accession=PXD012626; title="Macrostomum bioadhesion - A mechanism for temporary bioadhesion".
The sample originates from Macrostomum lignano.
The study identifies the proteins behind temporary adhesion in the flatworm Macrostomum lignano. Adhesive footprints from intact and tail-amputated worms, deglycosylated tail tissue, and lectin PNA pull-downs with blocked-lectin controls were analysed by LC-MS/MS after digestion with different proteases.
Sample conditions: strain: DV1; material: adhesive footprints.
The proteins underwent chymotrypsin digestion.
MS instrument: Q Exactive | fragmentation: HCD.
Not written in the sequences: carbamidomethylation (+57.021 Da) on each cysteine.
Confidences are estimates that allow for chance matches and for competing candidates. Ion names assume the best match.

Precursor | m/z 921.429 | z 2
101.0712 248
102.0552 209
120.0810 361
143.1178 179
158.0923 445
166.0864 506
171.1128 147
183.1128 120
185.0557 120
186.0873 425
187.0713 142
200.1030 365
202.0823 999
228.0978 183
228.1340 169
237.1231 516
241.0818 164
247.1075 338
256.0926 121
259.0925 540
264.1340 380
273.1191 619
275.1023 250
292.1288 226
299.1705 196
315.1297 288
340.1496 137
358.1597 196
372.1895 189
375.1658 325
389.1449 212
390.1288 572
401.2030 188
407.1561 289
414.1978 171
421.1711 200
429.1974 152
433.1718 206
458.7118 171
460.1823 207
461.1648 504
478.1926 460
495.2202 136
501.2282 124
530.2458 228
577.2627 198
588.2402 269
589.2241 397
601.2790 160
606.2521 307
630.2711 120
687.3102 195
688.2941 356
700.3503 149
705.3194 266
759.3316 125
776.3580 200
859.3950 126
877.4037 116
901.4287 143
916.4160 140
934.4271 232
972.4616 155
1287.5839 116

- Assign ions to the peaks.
  101.07 a1
102.06 immonium E
120.08 immonium F
143.12 internal VA-CO
158.09 internal NA-CO
166.09 y1
171.11 internal VA
186.09 internal NA
187.07 internal DA
200.10 internal AQ
202.08 internal SN
228.13 internal QV
237.12 y2
241.08 internal EE-H2O
259.09 internal EE
264.13 a2
273.12 internal SNA
275.10 b2-NH3
292.13 b2
299.17 internal AQV
315.13 internal DAQ
340.15 internal EEV-H2O
358.16 internal EEV
372.19 internal VSNA
389.14 b3-H2O
390.13 b3-NH3
401.20 internal TGIE
407.16 b3
414.20 internal DAQV
421.17 y4-NH3
429.20 internal GIEE
460.18 b4-H2O
461.16 b4-NH3
478.19 b4
588.24 b5-H2O
589.22 b5-NH3
606.25 b5
687.31 b6-H2O
688.29 b6-NH3
705.32 b6
759.33 b7-NH3
776.36 b7
859.40 b8-H2O
877.40 b8
916.42 b9-H2O
934.43 b9
1287.58 b12-H2O

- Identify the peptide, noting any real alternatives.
  QYDAQVATGIEEVSNAF
Confidence: confident
Competing matches: none

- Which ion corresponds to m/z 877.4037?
  At m/z 877.4037 the ion is b8, which denotes the first 8 residues (QYDAQVAT), charge 1+.

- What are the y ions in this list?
  y1 and y2.

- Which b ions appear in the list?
  b2, b3, b4, b5, b6, b7, b8 and b9.

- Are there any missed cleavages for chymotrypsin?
  1, after Y2.